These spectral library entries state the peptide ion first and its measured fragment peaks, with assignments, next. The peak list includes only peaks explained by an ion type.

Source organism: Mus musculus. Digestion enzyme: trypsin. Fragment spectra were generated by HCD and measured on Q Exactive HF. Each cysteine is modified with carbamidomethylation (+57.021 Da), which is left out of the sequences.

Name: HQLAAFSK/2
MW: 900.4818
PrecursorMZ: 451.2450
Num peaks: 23
120.081 957 immonium F
129.102 999 y1-H2O
130.086 592 y1-NH3
147.112 634 y1
157.133 202 internal LA-CO
185.129 147 internal LA
216.133 265 y2-H2O
234.144 662 y2
242.149 56 internal QL
248.113 85 b2-H2O
249.097 341 b2-NH3
256.164 158 internal LAA
266.124 457 b2
313.187 78 internal QLA
361.195 181 b3-H2O
379.207 90 b3
381.212 242 y3
384.221 65 internal QLAA
521.280 495 b5
523.282 89 y5
636.369 201 y6
668.349 85 b6
747.408 75 y7-NH3
ID confidence: 99%

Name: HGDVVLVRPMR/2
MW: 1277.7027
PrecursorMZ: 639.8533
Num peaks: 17
167.093 139 a2
175.119 999 y1
195.088 804 b2
254.160 178 internal RP
292.105 157 b3-H2O
310.114 872 b3
381.187 132 a4
403.212 215 y3
409.182 593 b4
480.253 162 a5
485.306 785 y8^2+
508.255 210 b5
621.336 151 b6
630.853 176 parent-H2O^2+
631.340 416 parent-NH3^2+
870.527 143 y7
1124.623 218 y10-NH3
ID confidence: 99%

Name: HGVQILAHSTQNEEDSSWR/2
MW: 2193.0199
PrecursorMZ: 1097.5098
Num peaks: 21
175.118 617 y1
195.087 502 b2
276.144 152 b3-H2O
285.155 137 internal GVQ
294.154 473 b3
422.212 852 b4
535.264 916 y4
648.380 576 b6
650.282 150 y5
691.423 158 a7
719.423 682 b7
779.326 157 y6
856.474 431 b8
943.504 210 b9
1028.984 208 y18^2+
1251.525 233 y10
1338.551 834 y11
1475.594 999 y12
1546.649 768 y13
1659.746 816 b15
1900.855 167 y16
ID confidence: 99%